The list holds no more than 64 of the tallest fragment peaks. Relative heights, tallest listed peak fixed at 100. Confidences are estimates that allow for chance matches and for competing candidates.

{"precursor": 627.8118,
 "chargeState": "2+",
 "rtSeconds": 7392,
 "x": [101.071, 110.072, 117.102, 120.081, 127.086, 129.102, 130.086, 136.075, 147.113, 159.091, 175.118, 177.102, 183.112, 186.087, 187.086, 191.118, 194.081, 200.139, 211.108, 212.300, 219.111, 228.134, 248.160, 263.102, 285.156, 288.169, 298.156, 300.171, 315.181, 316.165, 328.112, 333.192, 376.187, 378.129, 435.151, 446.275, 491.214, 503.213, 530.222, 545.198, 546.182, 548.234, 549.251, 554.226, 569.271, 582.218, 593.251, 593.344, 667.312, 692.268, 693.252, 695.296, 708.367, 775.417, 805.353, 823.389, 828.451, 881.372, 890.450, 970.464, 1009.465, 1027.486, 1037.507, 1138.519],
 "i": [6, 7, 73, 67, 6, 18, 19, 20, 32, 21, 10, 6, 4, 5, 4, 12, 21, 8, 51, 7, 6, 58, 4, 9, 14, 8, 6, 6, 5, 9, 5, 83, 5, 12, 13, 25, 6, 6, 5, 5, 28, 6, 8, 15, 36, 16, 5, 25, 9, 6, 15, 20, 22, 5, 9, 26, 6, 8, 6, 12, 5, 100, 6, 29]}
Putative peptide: VQGFDDFLWK, 0.99
Mods: none
Chemical formula: C61H83N13O16
Calculated monoisotopic mass: 1253.6081 Da
Mass error: +0.8 ppm
Matched intensity: 65%
Bonds covered: 8 of 9
Organism: Mus musculus
Stretches of unproven order: V1-Q2
Peak assignments: 101.071: Imm-Q, 120.081: Imm-F, 129.102: y1-H2O, 130.086: y1-NH3, 147.113: y1, 159.091: Imm-W, 186.087: int(QG), 200.139: a2, 211.108: b2-NH3, 228.134: b2, 263.102: int(FD), 285.156: b3, 300.171: int(LW), 315.181: y2-H2O, 316.165: y2-NH3, 333.192: y2, 376.187: int(DFL), 378.129: int(FDD), 435.151: int(GFDD), 446.275: y3, 491.214: int(DDFL), 530.222: b5-NH3, 569.271: y9-H2O++, 593.344: y4, 708.367: y5, 823.389: y6, 970.464: y7, 1027.486: y8, 1138.519: y9-NH3

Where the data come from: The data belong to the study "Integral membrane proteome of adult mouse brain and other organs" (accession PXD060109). The sample material stems from Mus musculus. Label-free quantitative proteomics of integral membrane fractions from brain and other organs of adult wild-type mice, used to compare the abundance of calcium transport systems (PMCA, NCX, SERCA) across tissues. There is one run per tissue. enzyme=trypsin.